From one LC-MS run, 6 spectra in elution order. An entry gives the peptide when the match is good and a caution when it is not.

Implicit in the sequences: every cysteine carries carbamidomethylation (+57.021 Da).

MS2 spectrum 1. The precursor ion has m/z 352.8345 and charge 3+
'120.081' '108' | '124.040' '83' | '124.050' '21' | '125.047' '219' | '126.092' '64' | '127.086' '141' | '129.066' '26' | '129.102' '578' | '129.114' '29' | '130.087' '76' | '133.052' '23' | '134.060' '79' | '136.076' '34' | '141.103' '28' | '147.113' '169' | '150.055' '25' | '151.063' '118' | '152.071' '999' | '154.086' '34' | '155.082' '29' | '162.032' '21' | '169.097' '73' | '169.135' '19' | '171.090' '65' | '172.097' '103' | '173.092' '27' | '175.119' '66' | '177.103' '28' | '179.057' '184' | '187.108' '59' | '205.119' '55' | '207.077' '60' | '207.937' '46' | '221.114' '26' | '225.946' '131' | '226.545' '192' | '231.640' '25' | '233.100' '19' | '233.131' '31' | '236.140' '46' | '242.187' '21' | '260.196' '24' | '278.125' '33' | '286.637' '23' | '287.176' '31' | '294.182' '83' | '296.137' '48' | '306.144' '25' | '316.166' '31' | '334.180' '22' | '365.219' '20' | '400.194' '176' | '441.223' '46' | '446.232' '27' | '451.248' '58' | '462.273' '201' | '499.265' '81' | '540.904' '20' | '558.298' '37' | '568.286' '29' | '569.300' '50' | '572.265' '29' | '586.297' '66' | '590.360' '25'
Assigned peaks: y1 (175.119) | y3 (441.223) | y3++ (221.114) | y4 (572.265) | y4++ (286.637) | y4-NH3++ (278.125) | R immonium (129.114)
Suggested sequence: QQDLMHER
ID confidence: more likely than not, 80%
Alternative assignments: none close

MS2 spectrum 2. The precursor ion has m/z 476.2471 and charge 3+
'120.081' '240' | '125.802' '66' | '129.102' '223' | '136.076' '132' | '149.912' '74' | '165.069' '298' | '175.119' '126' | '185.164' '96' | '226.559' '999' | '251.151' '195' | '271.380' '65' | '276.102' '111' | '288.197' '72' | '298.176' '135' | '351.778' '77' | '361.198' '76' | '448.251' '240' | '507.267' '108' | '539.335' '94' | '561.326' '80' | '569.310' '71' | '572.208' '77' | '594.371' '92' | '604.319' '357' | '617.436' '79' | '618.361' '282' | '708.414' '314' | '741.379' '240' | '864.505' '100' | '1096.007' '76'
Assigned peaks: y1 (175.119) | y4 (507.267) | y5 (604.319) | y6 (741.379) | b2 (276.102) | int PSL (298.176) | F immonium (120.081)
Suggested sequence: M(ox)QPSLLHPFNAR
ID confidence: highly likely, 90%
Alternative assignments: none close
Mass error: +0.5 ppm
Backbone bonds with an ion: 5 of 11
Probable co-eluting peptide: GVRPAINVGLSVSR (3+, m/z 475.62): y4 (448.251) | b6 (594.371) | y6 (618.361) | b7 (708.414) | b9 (864.505)

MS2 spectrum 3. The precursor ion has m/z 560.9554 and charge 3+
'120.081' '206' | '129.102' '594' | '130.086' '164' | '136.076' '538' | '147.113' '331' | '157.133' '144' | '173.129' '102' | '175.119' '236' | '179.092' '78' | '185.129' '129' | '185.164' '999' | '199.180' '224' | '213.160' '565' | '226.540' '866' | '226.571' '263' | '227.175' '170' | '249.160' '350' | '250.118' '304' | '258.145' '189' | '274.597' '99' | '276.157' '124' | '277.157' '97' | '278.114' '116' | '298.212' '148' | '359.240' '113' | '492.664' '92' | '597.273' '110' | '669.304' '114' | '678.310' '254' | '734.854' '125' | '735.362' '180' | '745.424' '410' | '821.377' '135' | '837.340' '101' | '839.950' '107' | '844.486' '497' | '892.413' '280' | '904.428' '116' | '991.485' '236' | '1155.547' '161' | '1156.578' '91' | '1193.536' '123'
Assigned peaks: y1 (147.113) | y2 (276.157) | y7 (821.377) | y8 (892.413) | y12++ (678.310) | y13++ (734.854) | b2 (213.160) | y1-H2O (129.102) | y1-NH3 (130.086) | y2-H2O (258.145) | y12-H2O++ (669.304) | a2 (185.164) | Y immonium (136.076) | y13++ iso1 (735.362)
Suggested sequence: IVIYDGKADDAMLEK
ID confidence: highly likely, 90%
Alternative assignments: none close
Mass error: +0.2 ppm
Backbone bonds with an ion: 6 of 14

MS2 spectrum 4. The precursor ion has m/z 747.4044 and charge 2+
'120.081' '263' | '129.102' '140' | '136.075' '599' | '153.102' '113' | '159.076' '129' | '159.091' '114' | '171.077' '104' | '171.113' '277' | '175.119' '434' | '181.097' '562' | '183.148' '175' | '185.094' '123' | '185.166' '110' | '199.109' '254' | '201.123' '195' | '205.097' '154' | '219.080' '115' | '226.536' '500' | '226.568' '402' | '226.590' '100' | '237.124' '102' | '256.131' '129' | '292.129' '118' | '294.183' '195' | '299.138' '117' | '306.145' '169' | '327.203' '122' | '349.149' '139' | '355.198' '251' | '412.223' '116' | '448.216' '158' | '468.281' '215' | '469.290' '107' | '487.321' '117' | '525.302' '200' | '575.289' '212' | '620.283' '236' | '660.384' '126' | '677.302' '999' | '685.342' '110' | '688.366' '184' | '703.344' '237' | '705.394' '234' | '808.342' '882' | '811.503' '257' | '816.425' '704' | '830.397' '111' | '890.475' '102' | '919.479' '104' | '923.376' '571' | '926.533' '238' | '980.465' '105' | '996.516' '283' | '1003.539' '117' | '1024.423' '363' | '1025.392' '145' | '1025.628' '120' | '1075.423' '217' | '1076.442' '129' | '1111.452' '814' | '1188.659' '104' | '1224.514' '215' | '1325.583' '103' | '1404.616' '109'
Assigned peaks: y5 (487.321) | y9 (811.503) | y10 (926.533) | y12 (1188.659) | b2 (205.097) | b3 (306.145) | y1-H2O (129.102) | F immonium (120.081) | Y immonium (136.075)
Suggested sequence: FGTYVDGPVAAGLVK
ID confidence: highly likely, 90%
Alternative assignments: none close
Mass error: +1.1 ppm
Backbone bonds with an ion: 5 of 14
Probable co-eluting peptide: IPSAVGYQPTLSTDMGGMQER (3+, m/z 746.69): y1 (175.119) | b5 (468.281) | b6 (525.302) | y5 (620.283) | y6 (677.302) | b7 (688.366) | y7 (808.342) | b8 (816.425) | y8 (923.376) | y9 (1024.423) | y10 (1111.452) | y12 (1325.583)

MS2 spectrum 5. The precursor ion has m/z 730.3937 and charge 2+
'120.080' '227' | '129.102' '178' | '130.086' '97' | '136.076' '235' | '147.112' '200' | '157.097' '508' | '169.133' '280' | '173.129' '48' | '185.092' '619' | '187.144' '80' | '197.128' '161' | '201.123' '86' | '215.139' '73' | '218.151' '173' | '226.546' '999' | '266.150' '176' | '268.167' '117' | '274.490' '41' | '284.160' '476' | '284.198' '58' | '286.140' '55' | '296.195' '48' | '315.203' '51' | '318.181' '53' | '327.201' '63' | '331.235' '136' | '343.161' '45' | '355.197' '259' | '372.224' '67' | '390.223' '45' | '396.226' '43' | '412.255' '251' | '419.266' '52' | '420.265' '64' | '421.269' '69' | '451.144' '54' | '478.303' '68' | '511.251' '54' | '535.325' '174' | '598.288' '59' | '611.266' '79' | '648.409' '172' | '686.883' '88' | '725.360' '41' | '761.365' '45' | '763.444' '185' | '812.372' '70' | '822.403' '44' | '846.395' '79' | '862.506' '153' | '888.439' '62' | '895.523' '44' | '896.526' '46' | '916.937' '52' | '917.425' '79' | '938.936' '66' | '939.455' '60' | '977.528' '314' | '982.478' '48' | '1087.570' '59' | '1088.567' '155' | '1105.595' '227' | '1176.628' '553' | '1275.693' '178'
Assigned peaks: y1 (147.112) | y2 (218.151) | y3 (331.235) | y4 (478.303) | y5 (535.325) | y6 (648.409) | y7 (763.444) | y8 (862.506) | y9 (977.528) | y10 (1105.595) | y11 (1176.628) | y12 (1275.693) | y13++ (686.883) | b2 (185.092) | b3 (284.160) | b4 (355.197) | b6 (598.288) | b8 (812.372) | b10 (982.478) | y1-H2O (129.102) | y1-NH3 (130.086) | y2-NH3 (201.123) | y10-H2O (1087.570) | y10-NH3 (1088.567) | b3-H2O (266.150) | a2 (157.097) | a4 (327.201) | int PV-CO (169.133) | int PV (197.128) | int PVA (268.167) | int DLG (286.140) | int LGF (318.181) | int QDV (343.161) | int PVAQ (396.226) | int PVAQD (511.251) | F immonium (120.080)
Suggested sequence: SPVAQDVDLGFLAK
ID confidence: almost certain, 99%
Alternative assignments: none close
Mass error: +0.7 ppm
Backbone bonds with an ion: 13 of 13

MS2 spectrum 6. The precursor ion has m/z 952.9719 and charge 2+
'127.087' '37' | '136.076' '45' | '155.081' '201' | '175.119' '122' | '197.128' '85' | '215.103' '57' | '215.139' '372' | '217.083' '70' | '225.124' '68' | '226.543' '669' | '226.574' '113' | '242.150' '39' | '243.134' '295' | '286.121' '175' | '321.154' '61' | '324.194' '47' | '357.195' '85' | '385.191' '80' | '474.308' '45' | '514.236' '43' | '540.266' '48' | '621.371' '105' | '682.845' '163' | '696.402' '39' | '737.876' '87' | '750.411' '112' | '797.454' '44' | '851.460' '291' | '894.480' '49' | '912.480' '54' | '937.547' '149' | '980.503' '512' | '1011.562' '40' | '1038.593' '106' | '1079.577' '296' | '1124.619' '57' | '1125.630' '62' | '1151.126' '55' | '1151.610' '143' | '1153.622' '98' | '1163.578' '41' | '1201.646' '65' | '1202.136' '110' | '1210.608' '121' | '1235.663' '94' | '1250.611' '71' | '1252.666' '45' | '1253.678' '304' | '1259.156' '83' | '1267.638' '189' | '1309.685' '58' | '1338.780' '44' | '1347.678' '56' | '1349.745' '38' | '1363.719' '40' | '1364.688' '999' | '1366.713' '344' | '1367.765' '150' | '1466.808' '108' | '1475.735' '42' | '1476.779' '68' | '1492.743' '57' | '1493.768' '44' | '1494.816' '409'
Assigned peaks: y1 (175.119) | y10 (1163.578) | y11 (1250.611) | y13 (1476.779) | y2-NH3 (321.154) | b13-H2O (1347.678) | Y immonium (136.076)
Suggested sequence: EANNLLSDILANPSDYR
ID confidence: more likely than not, 65%
Alternative assignments: none close
Probable co-eluting peptide: ELVDTPIRVTEIQPGMVETEFSIVR (3+, m/z 953.50): b2 (243.134) | y5 (621.371) | y6 (750.411) | y7 (851.460) | y8 (980.503) | y9 (1079.577) | y10 (1210.608) | b11 (1253.678) | y11 (1267.638) | y12 (1364.688) | y13 (1492.743) | b13 (1494.816)

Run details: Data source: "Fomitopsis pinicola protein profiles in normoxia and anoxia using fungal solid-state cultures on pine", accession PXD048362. The material is from Fomitopsis pinicola. Shotgun proteomics compared the brown-rot fungus Fomitopsis pinicola grown in solid-state culture on pine wood under normoxia (air) and anoxia (nitrogen). The aim was to characterise the molecular changes, including wood-degrading enzymes, induced by each atmosphere. The proteins had been digested by trypsin. MS instrument: Orbitrap Exploris 480.